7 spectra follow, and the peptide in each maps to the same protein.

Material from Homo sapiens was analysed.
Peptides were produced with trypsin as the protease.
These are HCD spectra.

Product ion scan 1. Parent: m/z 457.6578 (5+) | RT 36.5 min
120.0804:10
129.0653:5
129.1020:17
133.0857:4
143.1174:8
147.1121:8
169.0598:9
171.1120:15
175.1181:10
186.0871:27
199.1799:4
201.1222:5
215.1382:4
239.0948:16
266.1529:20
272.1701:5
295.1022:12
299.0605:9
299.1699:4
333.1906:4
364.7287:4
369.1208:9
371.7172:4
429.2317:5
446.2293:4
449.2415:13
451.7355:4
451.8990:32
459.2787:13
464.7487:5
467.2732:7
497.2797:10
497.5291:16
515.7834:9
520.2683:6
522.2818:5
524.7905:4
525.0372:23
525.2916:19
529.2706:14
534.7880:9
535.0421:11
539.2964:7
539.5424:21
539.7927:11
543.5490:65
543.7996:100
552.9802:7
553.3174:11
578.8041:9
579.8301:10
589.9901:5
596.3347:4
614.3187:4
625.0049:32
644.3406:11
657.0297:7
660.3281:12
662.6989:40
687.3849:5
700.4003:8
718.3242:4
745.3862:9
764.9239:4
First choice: IGQLSEKEIQKKIEEERAR
Conf.: 0.99
Labelled peaks: y1 175.1181, y4(2+) 266.1529, y7(2+) 451.7355, y8(2+) 515.7834, y9(2+) 579.8301, y11(2+) 700.4003, y11(3+) 467.2732, y12(2+) 764.9239, y13(3+) 552.9802, y15(3+) 625.0049, y16(3+) 662.6989, b2 171.1120, b3 299.1699, a2 143.1174, y13(3+) isotope 553.3174

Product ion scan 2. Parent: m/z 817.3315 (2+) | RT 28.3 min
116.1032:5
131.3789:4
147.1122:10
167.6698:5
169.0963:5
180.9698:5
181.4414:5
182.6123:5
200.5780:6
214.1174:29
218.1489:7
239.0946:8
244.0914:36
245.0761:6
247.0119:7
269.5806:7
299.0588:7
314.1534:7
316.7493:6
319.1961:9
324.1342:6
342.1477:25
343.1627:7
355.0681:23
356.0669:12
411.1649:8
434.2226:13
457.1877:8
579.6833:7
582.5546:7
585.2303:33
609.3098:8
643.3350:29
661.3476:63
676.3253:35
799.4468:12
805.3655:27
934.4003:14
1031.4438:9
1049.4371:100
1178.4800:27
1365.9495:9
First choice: (pyro)-QMVNEDEENQDTAK
Conf.: 0.99
Labelled peaks: y1 147.1122, y2 218.1489, y3 319.1961, y4 434.2226, y6 676.3253, y7 805.3655, y8 934.4003, y9 1049.4371, y10 1178.4800, b3 342.1477, b5 585.2303, b3-H2O 324.1342, a3 314.1534, internal-VN 214.1174, internal-NE 244.0914, internal-ED 245.0761, internal-VNE 343.1627

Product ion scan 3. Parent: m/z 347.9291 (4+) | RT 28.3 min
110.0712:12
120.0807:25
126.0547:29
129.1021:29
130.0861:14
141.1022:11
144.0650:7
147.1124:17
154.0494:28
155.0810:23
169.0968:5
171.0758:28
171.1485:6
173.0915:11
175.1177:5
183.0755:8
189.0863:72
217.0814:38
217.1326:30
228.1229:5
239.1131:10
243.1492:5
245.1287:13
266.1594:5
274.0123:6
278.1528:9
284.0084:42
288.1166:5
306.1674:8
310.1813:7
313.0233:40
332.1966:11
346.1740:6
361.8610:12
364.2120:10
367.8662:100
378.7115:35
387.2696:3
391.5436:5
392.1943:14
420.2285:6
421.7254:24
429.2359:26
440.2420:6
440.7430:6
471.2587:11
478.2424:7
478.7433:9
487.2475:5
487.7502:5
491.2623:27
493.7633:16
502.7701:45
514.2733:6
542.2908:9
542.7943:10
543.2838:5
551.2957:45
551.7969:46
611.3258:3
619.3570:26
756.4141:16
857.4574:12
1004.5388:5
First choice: SEAPFTHKVNMK
Conf.: 0.99
Labelled peaks: y1 147.1124, y2 278.1528, y3 392.1943, y4 491.2623, y5 619.3570, y5(2+) 310.1813, y6 756.4141, y6(2+) 378.7115, y7 857.4574, y7(2+) 429.2359, y8 1004.5388, y8(2+) 502.7701, y9(2+) 551.2957, y9(3+) 367.8662, y10(3+) 391.5436, b2 217.0814, b3 288.1166, y1-H2O 129.1021, y1-NH3 130.0861, y7-H2O(2+) 420.2285, y8-H2O(2+) 493.7633, y9-H2O(2+) 542.2908, a2 189.0863, internal-AP-CO 141.1022, internal-AP 169.0968, internal-PF-CO 217.1326, internal-TH 239.1131, internal-PF 245.1287, internal-HK 266.1594, internal-PFT 346.1740, internal-FTHK 514.2733, internal-PFTHK 611.3258, imm(H) 110.0712, imm(F) 120.0807, y9-H2O(2+) isotope 542.7943, y9(2+) isotope 551.7969

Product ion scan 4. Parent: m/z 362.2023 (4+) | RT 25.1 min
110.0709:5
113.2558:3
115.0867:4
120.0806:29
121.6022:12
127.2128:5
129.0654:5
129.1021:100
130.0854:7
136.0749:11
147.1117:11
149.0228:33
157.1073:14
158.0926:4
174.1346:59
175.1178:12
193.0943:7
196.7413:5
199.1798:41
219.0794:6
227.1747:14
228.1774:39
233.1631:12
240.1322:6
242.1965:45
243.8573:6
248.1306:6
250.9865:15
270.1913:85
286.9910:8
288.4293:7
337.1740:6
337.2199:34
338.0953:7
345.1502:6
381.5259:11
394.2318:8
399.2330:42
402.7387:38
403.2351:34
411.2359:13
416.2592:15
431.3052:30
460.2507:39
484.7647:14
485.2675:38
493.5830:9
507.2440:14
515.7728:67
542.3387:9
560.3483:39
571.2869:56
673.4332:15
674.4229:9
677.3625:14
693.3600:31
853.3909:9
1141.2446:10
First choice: RIEQDMLEKRK
Conf.: 0.99
Labelled peaks: y1 147.1117, y3 431.3052, y4 560.3483, y5 673.4332, y5(2+) 337.2199, y6(2+) 402.7387, y7(2+) 460.2507, b2 270.1913, b3 399.2330, y1-H2O 129.1021, y1-NH3 130.0854, y4-H2O 542.3387, y8-NH3(2+) 515.7728, a2 242.1965

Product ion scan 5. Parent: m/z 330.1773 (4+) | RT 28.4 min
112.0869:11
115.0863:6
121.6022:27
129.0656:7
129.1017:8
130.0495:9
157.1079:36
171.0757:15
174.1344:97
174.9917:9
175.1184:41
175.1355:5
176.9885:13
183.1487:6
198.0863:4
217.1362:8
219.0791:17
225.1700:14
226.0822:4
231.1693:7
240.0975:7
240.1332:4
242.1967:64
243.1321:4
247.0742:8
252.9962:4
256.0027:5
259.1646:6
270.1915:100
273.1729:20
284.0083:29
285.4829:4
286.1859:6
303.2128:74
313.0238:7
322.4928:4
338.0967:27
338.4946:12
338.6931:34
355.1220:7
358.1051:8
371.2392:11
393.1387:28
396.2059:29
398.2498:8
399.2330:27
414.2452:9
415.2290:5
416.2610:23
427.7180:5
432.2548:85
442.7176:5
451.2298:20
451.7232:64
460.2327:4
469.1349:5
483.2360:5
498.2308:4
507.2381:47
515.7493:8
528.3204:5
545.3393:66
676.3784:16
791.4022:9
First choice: RIEQDMLEKR
Conf.: 0.99
Labelled peaks: y1 175.1184, y2 303.2128, y3 432.2548, y4 545.3393, y4(2+) 273.1729, y5 676.3784, y5(2+) 338.6931, y6 791.4022, y6(2+) 396.2059, y7(2+) 460.2327, b2 270.1915, b3 399.2330, y1-H2O 157.1079, y2-NH3 286.1859, y3-H2O 414.2452, y3-NH3 415.2290, y7-H2O(2+) 451.2298, y7-NH3(2+) 451.7232, y8-H2O(2+) 515.7493, a2 242.1967, a3 371.2392, internal-DM-CO 219.0791, internal-IE 243.1321, internal-DM 247.0742, imm(R-NH3) 112.0869

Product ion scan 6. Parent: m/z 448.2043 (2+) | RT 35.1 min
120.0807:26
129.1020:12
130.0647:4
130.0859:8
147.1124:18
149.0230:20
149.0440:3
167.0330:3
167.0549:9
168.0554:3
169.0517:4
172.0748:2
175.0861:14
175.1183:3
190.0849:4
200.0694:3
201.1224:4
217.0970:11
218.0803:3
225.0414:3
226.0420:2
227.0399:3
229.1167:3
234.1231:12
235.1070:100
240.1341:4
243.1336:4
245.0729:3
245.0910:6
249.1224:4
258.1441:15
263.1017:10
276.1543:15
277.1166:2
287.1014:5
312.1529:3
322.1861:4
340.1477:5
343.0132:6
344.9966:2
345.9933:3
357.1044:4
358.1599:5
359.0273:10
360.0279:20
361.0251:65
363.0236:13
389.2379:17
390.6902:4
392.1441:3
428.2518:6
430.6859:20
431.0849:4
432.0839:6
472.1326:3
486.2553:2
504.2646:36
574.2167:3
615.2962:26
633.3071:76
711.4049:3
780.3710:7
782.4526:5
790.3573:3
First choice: N(deam)FEDLEK
Conf.: 0.99
Labelled peaks: y1 147.1124, y2 276.1543, y3 389.2379, y4 504.2646, y5 633.3071, y6 780.3710, y6(2+) 390.6902, b2 263.1017, b3 392.1441, y1-H2O 129.1020, y1-NH3 130.0859, y2-H2O 258.1441, y4-H2O 486.2553, y5-H2O 615.2962, b2-H2O 245.0910, a2 235.1070, internal-DL-CO 201.1224, internal-DL 229.1167, internal-LE 243.1336, internal-FE-CO 249.1224, internal-FE 277.1166, internal-EDL-H2O 340.1477, internal-EDL 358.1599, imm(F) 120.0807

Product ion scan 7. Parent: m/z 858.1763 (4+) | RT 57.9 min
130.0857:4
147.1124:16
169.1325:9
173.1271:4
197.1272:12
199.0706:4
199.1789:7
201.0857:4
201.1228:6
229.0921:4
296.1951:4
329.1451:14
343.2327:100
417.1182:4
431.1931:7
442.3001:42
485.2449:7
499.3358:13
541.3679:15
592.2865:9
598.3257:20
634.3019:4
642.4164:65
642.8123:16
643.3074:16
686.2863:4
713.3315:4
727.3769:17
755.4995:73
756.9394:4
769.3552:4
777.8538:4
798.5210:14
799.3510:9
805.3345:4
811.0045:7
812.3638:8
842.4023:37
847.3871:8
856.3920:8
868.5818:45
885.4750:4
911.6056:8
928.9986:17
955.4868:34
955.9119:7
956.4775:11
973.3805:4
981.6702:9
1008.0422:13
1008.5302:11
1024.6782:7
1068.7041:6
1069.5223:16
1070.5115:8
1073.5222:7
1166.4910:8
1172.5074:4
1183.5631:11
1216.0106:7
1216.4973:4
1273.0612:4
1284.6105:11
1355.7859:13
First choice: RAEQIEDINNTGTESASEEGDDSLLITVVPVK
Conf.: 0.99
Labelled peaks: y1 147.1124, y3 343.2327, y4 442.3001, y5 541.3679, y6 642.4164, y7 755.4995, y8 868.5818, y9 981.6702, y10 1068.7041, y13 1355.7859, b4 485.2449, b5 598.3257, b6 727.3769, b7 842.4023, b8 955.4868, b9 1069.5223, b10 1183.5631, b10(2+) 592.2865, b11 1284.6105, b11(2+) 642.8123, y1-NH3 130.0857, b11-NH3(2+) 634.3019, b13-NH3(2+) 713.3315, b14-NH3(2+) 777.8538, b16-H2O(2+) 856.3920, b23-H2O(2+) 1216.0106, b23-NH3(2+) 1216.4973, internal-VP-CO 169.1325, internal-SL-CO 173.1271, internal-VP 197.1272, internal-AE 201.0857, internal-SL 201.1228, internal-NN 229.0921, internal-VVP 296.1951, internal-AEQ 329.1451

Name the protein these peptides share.
Nexilin (NEXN, Q0ZGT2).

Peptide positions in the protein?
RIEQDMLEKR (128-137), RIEQDMLEKRK (128-138), RAEQIEDINNTGTESASEEGDDSLLITVVPVK (146-177), NFEDLEK (188-194), QMVNEDEENQDTAK (287-300), IGQLSEKEIQKKIEEERAR (455-473), SEAPFTHKVNMK (503-514).

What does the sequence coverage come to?
95 of 675 amino acid residues (14%).